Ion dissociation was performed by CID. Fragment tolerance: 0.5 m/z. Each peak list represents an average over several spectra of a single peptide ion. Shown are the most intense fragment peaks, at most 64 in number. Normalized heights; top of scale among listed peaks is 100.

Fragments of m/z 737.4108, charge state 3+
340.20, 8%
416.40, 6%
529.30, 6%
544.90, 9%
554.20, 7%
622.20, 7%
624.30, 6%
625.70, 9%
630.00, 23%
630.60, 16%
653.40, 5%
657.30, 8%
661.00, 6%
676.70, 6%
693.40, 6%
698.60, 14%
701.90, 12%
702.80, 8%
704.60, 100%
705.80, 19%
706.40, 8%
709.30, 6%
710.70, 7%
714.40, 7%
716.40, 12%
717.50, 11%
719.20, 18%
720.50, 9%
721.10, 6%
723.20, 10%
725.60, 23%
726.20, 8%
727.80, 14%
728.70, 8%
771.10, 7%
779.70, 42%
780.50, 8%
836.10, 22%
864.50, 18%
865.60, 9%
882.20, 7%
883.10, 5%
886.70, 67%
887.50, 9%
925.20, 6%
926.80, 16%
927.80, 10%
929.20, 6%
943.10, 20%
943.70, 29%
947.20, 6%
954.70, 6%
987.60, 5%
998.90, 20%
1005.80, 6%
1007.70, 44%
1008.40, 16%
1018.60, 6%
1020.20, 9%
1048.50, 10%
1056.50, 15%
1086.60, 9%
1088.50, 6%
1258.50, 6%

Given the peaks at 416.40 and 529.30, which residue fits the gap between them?
The gap equals 112.90 and corresponds to leucine or isoleucine (L/I), which has a residue mass of 113.08.

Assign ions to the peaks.
y4 (416.40) | y5 (529.30) | y10++ (544.90) | y12++ (630.00) | b6 (653.40) | y20+++ (704.60) | b7-H2O (706.40) | y15++ (779.70) | y16++ (836.10) | y8 (864.50) | y8 isotope (865.60) | y17++ (886.70) | b18++ (926.80) | y18++ (943.10) | y19++ (1007.70) | b20++ (1018.60) | y20++ (1056.50) | y10 (1088.50)

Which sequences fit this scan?
1. VPEITLAIDGLSHFSTLGLAR (near certain, 99%)

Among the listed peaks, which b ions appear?
b6, b18 and b20.

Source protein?
AP-3 complex subunit delta (apl5, Q9UTL8), residues 114 to 134.

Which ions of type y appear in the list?
y4, y5, y8, y10, y12, y15, y16, y17, y18, y19 and y20.

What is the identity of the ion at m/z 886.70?
That peak, m/z 886.70, is y17++: the last 17 residues (TLAIDGLSHFSTLGLAR), charge 2+.